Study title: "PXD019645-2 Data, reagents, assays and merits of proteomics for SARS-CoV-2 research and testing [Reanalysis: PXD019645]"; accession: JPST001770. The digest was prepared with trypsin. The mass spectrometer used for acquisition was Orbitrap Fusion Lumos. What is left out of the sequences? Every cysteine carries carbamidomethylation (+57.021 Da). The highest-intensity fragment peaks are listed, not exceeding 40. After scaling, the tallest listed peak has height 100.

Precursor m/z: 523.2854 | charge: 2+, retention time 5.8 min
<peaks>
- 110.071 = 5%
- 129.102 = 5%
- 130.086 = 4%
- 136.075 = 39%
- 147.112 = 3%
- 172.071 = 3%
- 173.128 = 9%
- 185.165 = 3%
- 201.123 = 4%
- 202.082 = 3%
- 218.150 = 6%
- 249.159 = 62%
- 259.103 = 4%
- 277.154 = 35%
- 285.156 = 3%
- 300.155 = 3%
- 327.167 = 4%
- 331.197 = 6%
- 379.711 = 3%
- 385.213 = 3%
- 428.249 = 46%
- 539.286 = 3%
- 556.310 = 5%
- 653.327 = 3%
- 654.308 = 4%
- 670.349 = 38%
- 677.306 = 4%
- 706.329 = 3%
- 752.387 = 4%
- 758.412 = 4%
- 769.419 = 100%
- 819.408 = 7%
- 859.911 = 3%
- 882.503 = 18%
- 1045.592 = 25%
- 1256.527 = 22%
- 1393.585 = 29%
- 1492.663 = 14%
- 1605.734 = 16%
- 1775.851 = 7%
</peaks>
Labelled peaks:
ion	m/z
y1-H2O	129.10
y1-NH3	130.09
Imm-Y	136.08
y1	147.11
a2	249.16
b2	277.15
y6-NH3²⁺	327.17
y3	331.20
y7²⁺	385.21
y4	428.25
y5-NH3	539.29
y5	556.31
y6-NH3	653.33
y6	670.35
y7-NH3	752.39
y7	769.42
y8	882.50
Call: YLVNQPPSK
Confidence in the match: 0.99
Runners-up: none
Precursor error: -4.0 ppm
Measured neutral mass: 1044.556 Da
Stretches of unproven order: P7-S8